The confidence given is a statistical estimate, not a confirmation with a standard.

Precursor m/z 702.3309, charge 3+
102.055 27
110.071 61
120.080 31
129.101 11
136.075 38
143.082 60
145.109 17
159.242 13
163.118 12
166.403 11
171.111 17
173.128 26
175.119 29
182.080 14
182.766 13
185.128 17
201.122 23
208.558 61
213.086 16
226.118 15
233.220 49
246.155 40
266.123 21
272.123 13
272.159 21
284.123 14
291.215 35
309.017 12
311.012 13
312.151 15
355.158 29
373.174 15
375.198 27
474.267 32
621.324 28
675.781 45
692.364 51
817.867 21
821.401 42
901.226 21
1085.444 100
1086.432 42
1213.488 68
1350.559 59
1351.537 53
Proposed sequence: AAETVALVHQC[+45.9877]DEAFVEAR, high
Precursor error: -0.4 ppm | Intensity explained: 64% | Cleavages seen: 13 of 18 | From protein: Pectinesterase inhibitor domain-containing protein (TRITD_5Bv1G250340, A0A9R0XPC6) | Organism: Triticum turgidum
Marked peaks:
imm E 102.055
imm H 110.071
imm F 120.080
b2 143.082
int(VA) 171.111
int(TV-CO) 173.128
y1 175.119
int(AL) 185.128
int(TV) 201.122
y2 246.155
int(HQ) 266.123
b3 272.123
int(TVA) 272.159
b4-H2O 355.158
b4 373.174
y3 375.198
y4 474.267
y5 621.324
y11(2+) 675.781
y6 692.364
y7 821.401
y9 1085.444
y10 1213.488
y11 1350.559

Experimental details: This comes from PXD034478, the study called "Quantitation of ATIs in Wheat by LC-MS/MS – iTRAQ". Organisms in this study: Triticum aestivum and Triticum turgidum subsp. durum. Amylase/trypsin inhibitors (ATIs) were silenced in common wheat (Bobwhite, by RNAi) and durum wheat (Svevo, by CRISPR-Cas9 editing), and controls and silenced lines were compared by several LC-MS/MS quantitation approaches. In this iTRAQ dataset each durum or common wheat repetition combined the control cultivar (two channels) and one silenced line (two channels) in a 4-plex, fractionated into 12 high-pH fractions. Flour extracted with 50% 1-propanol/Tris/DTT (total extractable protein), acetone precipitation, trypsin digestion, iTRAQ 4-plex labelling, high-pH RP fractionation into 12 fractions, nanoLC on PepMap C18 with Q Exactive HF DDA. Conditions of this sample: material: wholemeal flour (grain); extract: total extractable protein (50% 1-propanol, Tris-HCl, DTT), tryptic peptides; itraq mix: control cultivar (114, 116) and ATI-silenced line (115, 117). enzyme=trypsin. The instrument used was Q Exactive HF.